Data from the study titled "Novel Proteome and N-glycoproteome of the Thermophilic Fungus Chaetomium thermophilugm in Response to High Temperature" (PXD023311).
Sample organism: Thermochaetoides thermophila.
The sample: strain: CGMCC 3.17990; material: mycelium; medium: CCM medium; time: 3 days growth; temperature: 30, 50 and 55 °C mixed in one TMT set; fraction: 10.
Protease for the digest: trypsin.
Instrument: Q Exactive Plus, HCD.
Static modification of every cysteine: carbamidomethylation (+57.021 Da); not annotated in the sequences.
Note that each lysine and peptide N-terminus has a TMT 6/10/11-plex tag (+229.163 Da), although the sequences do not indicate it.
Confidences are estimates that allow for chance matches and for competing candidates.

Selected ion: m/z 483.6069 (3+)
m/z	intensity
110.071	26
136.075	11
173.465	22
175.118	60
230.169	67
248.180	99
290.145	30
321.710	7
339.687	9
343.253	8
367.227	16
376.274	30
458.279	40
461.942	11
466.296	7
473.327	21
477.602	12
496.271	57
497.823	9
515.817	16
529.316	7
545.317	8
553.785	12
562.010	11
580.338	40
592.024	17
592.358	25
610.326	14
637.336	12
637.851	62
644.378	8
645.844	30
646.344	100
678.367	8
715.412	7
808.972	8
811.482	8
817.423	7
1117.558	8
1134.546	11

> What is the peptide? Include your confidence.
LN[+0.9840]ASGKEDR
Probability: 99%

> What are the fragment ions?
175.118 is y1; 290.145 is y2; 496.271 is y7^2; 553.785 is y8^2; 343.253 is b1; 458.279 is b2; 529.316 is b3; 515.817 is b6^2; 580.338 is b7^2; 637.851 is b8^2; 477.602 is precursor-H2O^3; 230.169 is tag ion

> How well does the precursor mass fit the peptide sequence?
Compared with the calculated m/z (483.6085), the error amounts to -3.3 ppm.